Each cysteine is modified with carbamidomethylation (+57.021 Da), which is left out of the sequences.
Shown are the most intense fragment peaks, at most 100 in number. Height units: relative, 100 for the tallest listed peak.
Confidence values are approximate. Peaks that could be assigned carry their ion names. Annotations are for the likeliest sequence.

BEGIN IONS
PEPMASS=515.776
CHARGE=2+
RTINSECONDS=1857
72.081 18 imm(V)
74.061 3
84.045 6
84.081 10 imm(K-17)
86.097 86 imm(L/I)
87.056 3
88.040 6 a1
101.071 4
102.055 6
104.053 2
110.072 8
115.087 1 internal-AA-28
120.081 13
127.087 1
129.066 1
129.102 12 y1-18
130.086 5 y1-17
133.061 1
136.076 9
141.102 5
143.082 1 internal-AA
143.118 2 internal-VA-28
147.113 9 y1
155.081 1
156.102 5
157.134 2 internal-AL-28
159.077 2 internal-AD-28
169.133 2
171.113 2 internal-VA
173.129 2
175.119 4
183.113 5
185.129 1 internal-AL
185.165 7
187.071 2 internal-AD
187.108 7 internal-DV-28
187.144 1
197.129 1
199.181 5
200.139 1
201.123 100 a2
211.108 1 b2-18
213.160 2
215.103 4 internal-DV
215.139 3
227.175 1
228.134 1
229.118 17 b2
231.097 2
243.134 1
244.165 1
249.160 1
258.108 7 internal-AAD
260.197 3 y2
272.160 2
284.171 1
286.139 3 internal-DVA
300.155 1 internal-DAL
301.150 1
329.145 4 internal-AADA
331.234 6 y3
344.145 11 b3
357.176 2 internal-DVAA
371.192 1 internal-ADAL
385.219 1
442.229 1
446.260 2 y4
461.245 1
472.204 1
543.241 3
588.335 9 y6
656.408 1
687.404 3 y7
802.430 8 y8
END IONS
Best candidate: DIDVAADALK
Assignment confidence: secure
Runners-up: none
Chemical formula: C44H75N11O17
Backbone bonds with an ion: 7 of 9
Source protein: 2-isopropylmalate synthase (leuA, B6ELK0)
Residues: 80-89
Stretches of unproven order: D1-I2

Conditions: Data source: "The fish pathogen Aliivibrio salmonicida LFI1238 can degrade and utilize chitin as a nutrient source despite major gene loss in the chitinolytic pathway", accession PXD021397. Material from Aliivibrio salmonicida LFI1238 was analysed. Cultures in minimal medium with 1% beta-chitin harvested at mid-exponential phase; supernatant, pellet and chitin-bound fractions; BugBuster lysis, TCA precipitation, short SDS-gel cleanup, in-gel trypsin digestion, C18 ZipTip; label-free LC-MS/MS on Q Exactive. Experimental condition: strain: LFI1238; medium: minimal medium with 1% beta-chitin as sole carbon source; time: mid-exponential phase. The peptides result from digestion with trypsin. Instrument: Q Exactive (fragmentation by HCD).